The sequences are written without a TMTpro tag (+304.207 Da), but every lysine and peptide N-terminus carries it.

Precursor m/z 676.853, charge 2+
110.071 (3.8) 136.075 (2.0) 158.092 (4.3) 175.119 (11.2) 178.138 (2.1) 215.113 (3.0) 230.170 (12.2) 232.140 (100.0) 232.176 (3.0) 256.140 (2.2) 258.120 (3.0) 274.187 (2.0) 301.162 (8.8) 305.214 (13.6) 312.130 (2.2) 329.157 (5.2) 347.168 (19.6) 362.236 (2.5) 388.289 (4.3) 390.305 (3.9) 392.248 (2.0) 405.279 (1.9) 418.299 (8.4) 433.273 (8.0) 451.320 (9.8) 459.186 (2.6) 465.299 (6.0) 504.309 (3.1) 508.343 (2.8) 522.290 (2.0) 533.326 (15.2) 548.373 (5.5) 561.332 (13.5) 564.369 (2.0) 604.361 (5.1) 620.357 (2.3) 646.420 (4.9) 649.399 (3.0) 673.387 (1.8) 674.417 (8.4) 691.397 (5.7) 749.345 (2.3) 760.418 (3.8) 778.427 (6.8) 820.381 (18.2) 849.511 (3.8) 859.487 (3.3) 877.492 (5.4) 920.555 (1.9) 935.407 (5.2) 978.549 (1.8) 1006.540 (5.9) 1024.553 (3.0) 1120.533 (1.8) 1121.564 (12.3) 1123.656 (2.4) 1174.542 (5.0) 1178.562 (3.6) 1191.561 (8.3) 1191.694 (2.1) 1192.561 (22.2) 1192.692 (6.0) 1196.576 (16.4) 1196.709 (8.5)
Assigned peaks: 158.092 is y1-NH3+, 175.119 is y1+, 215.113 is y2-NH3+, 232.140 is y2+, 305.214 is tag ion, 329.157 is y3-H2O+, 347.168 is y3+, 390.305 is a1+, 418.299 is b1+, 459.186 is y4-NH3+, 533.326 is b2+, 604.361 is b3+, 673.387 is b4-H2O+, 691.397 is b4+, 749.345 is y7+, 760.418 is b5-H2O+, 778.427 is b5+, 820.381 is y8+, 859.487 is b6-H2O+, 877.492 is b6+, 935.407 is y9+, 978.549 is a7+, 1006.540 is b7+, 1121.564 is b8+
Best hit: LDASSVEN[Deamidated]GR
Match confidence: secure
Elemental formula: C49[13C]7H94N14[15N]2O22
Matched intensity: 56%
Bond coverage: 9 of 9
Protein match: Semaphorin-3G (Sema3g, Q4LFA9)
Organism: Mus musculus
Measured neutral mass: 1351.691 Da

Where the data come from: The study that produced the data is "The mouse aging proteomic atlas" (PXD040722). Sample organism: Mus musculus. Sample details: strain: C57BL/6J; genotype: wild type; mixed in run: ages 6, 15, 24 and 30 months. The proteins underwent trypsin digestion. The instrument was Orbitrap Fusion Lumos.